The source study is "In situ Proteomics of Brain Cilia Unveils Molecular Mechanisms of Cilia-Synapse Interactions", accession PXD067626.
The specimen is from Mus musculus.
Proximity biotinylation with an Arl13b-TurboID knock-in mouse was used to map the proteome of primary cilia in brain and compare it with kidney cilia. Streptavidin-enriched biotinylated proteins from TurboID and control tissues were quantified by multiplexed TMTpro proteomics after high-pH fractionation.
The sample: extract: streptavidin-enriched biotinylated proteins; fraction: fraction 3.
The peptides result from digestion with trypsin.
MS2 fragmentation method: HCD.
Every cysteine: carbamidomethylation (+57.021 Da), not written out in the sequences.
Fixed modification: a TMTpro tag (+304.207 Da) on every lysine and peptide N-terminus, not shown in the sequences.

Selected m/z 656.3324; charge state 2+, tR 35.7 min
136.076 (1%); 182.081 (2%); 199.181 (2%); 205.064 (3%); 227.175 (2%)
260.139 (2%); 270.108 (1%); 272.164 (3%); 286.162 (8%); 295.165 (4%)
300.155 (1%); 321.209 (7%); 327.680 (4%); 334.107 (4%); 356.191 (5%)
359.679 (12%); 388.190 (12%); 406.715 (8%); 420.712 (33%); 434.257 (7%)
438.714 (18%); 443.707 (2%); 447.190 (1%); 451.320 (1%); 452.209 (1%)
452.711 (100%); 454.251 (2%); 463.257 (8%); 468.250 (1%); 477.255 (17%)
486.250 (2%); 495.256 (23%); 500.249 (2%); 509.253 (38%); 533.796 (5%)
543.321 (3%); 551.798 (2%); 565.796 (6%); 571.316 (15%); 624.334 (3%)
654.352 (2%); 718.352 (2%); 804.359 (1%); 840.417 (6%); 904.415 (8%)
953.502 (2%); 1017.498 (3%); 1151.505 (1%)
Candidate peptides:
1. EHM[+15.9949]GEILY | almost certain
Mods: oxidation on M3
Calculated mass: 1310.6501 Da
Backbone bonds with an ion: 7 of 7
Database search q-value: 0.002
Stretches of unproven order: none
Explained peaks: 182.08 -> y1+ | 295.17 -> y2+ | 434.26 -> b1+ | 571.32 -> b2+ | 718.35 -> b3+ | 388.19 -> b4++ | 904.42 -> b5+ | 452.71 -> b5++ | 1017.50 -> b6+ | 509.25 -> b6++ | 565.80 -> b7++ | 654.35 -> b3-CH4SO+ | 840.42 -> b5-CH4SO+ | 443.71 -> b5-H2O++ | 953.50 -> b6-CH4SO+ | 500.25 -> b6-H2O++ | 543.32 -> a2+ | 624.33 -> precursor-CH4SO++ | 199.18 -> internal IL-CO | 205.06 -> internal M[+15.9949]G | 227.18 -> internal IL | 300.16 -> internal GEI | 334.11 -> internal M[+15.9949]GE | 447.19 -> internal M[+15.9949]GEI | 136.08 -> Y immonium